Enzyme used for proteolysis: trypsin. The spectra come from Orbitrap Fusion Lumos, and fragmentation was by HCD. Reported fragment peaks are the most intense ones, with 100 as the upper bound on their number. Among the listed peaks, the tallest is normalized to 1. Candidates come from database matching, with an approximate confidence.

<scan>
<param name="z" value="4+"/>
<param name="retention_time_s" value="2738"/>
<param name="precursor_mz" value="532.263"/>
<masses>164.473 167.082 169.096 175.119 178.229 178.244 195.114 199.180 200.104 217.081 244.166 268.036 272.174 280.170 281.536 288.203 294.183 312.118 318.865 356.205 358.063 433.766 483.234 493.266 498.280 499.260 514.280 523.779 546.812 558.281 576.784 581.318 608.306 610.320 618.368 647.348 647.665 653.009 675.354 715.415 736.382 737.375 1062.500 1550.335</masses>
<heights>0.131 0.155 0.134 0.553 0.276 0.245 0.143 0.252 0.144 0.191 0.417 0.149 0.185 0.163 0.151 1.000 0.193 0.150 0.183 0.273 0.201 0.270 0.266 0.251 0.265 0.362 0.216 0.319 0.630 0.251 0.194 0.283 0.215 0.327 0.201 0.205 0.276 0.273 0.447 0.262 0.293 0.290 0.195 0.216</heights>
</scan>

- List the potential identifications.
  #1 AQRPPEGMS(ph)PELPPRDLR | 99%

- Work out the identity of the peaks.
  288.203 → y2
546.812 → y9++
175.119 → y1
675.354 → y12-H3PO4++
736.382 → b7
581.318 → y10-H3PO4++
356.205 → b3
433.766 → y7++
483.234 → y12+++
498.280 → y8++
280.170 → y4++
200.104 → b2

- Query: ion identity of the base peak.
  Ion y2 is the peak at m/z 288.203: the last 2 residues (LR), charge 1+.

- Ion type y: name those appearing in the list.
  y1, y2, y4, y7, y8, y9 and y12.

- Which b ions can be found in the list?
  b2, b3 and b7.